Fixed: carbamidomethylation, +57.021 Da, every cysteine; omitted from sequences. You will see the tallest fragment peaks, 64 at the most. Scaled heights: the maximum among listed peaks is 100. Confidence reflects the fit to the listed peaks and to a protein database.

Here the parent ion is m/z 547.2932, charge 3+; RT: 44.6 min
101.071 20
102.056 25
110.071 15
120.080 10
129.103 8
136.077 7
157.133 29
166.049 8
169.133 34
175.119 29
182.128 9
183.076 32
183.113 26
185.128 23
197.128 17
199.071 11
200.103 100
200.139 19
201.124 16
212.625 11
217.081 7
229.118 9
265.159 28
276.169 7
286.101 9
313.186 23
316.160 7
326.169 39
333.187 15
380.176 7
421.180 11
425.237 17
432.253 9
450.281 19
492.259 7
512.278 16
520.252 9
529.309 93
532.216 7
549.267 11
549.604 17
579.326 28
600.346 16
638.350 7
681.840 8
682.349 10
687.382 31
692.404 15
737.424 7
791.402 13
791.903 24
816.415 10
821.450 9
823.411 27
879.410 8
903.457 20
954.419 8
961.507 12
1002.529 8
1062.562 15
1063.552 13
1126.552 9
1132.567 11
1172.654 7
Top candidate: AQIPVEVSESAPVGTR, 0.99
PTMs: none | Formula: C70H118N20O25 | Calculated mass: 1638.8577 Da | Mass error: +0.0 ppm | Matched intensity: 58% | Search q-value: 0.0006 | Observed mass: 1638.858 Da
Assignments: imm Q (101.071); imm E (102.056); int PV-CO (169.133); y1 (175.119); b2-NH3 (183.076); int PV (197.128); int SE-H2O (199.071); b2 (200.103); int VE-CO (201.124); int SE (217.081); int VE (229.118); y5²⁺ (265.159); y2 (276.169); b3 (313.186); y3-NH3 (316.160); int PVE (326.169); y3 (333.187); int PVEV (425.237); y4 (432.253); y5-NH3 (512.278); y5 (529.309); y6 (600.346); b6 (638.350); y7 (687.382); b7 (737.424); y8 (816.415); y9 (903.457); y10 (1002.529)

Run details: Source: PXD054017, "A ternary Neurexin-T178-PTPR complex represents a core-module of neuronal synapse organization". Species in the dataset: Mus musculus and Rattus norvegicus. Brain or neuron membrane fractions solubilized in CL-91, affinity-purified, run briefly on SDS-PAGE, lanes cut in two sections, in-gel trypsin digest; nanoLC C18, acetic acid/acetonitrile gradient, Orbitrap Elite (CID top10) or Q Exactive HF-X (HCD top25), positive mode. Experimental condition: genotype: T178B knockdown (shRNA); treatment: affinity purification with anti-PTPRS; method: Q Exactive HF-X, HCD top25. Enzyme used for proteolysis: trypsin.